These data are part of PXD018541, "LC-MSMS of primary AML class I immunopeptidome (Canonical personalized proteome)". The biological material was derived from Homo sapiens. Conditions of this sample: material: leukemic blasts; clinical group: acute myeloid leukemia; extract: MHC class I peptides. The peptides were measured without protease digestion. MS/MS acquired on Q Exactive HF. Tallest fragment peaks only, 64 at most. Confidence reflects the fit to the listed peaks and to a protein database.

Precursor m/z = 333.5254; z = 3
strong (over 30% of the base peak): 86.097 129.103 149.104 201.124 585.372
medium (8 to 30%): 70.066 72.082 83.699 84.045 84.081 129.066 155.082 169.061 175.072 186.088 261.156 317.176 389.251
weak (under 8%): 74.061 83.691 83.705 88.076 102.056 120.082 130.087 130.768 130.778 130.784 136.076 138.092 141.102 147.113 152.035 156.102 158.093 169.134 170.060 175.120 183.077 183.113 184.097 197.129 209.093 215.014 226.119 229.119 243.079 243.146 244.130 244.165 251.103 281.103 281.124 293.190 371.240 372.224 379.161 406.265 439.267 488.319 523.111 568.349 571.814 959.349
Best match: DLGQPVKNK (0.99)
Theoretical neutral mass: 997.5556 Da | Precursor mass error: -1.3 ppm | Share of listed intensity explained: 64% | Protein match: Nucleolus and neural progenitor protein (NEPRO, Q6NW34) | Location: 292-300 | Taxon: Homo sapiens | Measured neutral mass: 997.554 Da
Fragment assignments: Imm-P at 70.066; Imm-V at 72.082; y1²⁺ at 74.061; Imm-Q-NH3 at 84.045; Imm-K-NH3 at 84.081; Imm-L/I at 86.097; y1-H2O at 129.103; y1-NH3 at 130.087; y1 at 147.113; int. GQ-CO at 158.093; int. PV-CO at 169.134; int. GQ at 186.088; int. PV at 197.129; a2 at 201.124; int. QP at 226.119; b2 at 229.119; y2-H2O at 243.146; y2-NH3 at 244.130; y2 at 261.156; y5²⁺ at 293.190; y3-H2O at 371.240; y3-NH3 at 372.224; y3 at 389.251; int. PVKN at 439.267; y4 at 488.319; y5-NH3 at 568.349; y5 at 585.372